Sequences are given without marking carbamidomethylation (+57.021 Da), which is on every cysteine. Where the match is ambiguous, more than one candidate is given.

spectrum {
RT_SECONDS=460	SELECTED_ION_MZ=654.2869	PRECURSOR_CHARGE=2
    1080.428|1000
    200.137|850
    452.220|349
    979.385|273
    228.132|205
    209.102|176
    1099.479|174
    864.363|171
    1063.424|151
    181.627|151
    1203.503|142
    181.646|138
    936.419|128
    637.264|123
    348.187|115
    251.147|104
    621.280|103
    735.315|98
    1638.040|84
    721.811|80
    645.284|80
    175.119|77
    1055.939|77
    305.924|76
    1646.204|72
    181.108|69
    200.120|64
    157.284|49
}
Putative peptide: NITDENSGESGGK, very strong
Modified residues: none
Precursor error: -3.4 ppm
Matched intensity: 59%
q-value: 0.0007
Labelled peaks: 200.14 [a_2], 228.13 [b_2], 348.19 [y_4], 621.28 [y_7], 645.28 [p-H2O(2+)], 735.32 [y_8], 864.36 [y_9], 979.39 [y_10], 1063.42 [y_11-NH3], 1080.43 [y_11]

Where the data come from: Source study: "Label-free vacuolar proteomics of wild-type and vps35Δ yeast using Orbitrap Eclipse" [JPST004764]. Sample organism: Saccharomyces cerevisiae. enzyme=trypsin. These are HCD spectra acquired on Orbitrap Eclipse.